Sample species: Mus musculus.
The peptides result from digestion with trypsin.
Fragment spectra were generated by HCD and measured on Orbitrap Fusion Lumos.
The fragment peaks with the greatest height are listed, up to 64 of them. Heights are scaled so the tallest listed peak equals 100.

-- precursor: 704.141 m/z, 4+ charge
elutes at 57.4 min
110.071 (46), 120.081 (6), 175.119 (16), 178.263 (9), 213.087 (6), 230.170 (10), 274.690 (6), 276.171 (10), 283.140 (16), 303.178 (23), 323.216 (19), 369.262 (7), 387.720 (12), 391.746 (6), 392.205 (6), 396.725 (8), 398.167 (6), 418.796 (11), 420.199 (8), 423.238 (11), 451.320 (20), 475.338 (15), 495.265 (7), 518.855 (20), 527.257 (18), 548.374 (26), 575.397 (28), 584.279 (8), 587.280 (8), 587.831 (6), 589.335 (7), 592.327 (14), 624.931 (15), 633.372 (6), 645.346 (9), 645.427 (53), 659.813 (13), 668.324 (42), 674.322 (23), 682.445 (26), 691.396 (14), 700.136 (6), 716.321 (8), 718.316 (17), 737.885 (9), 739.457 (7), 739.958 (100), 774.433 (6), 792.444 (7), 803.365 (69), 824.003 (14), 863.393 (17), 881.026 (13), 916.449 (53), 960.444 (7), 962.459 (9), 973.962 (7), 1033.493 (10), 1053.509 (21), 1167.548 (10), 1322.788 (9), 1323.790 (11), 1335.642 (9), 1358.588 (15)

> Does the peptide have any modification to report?
Yes: a TMTpro tag on the N-terminus and a TMTpro tag on K1.

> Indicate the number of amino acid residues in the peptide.
A total of 19 residues.

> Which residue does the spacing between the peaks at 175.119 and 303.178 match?
The gap comes to 128.059. The residue that fits is glutamine (Q), residue mass 128.059.

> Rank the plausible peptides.
1) [TMTpro]-K[TMTpro]VLSLVDDPANHIENQEQR - secure, 99%

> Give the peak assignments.
b8(2+) 739.958
y6 803.365
y7 916.449
Imm-H 110.071
y11(2+) 668.324
b5(2+) 575.397
b7(2+) 682.445
y5 674.322
y2 303.178
y8 1053.509
b4(2+) 518.855
y8(2+) 527.257
int(PAN) 283.140
y1 175.119
b6(2+) 624.931
b3(2+) 475.338
b10(2+) 824.003
b11(2+) 881.026
y11-NH3(2+) 659.813
b2(2+) 418.796
y9 1167.548
y11 1335.642
int(PANH) 420.199
y9(2+) 584.279
b1(2+) 369.262
b12(3+) 633.372
int(DPAN) 398.167
int(DP) 213.087

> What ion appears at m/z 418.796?
mz=418.796; ion=b2(2+); description=the first 2 residues (KV), charge 2+

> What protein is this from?
Large ribosomal subunit protein mL37 (Mrpl37, Q921S7), residues 135 to 153.

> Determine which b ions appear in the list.
b1, b2, b3, b4, b5, b6, b7, b8, b10, b11 and b12.

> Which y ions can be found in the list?
y1, y2, y5, y6, y7, y8, y9 and y11.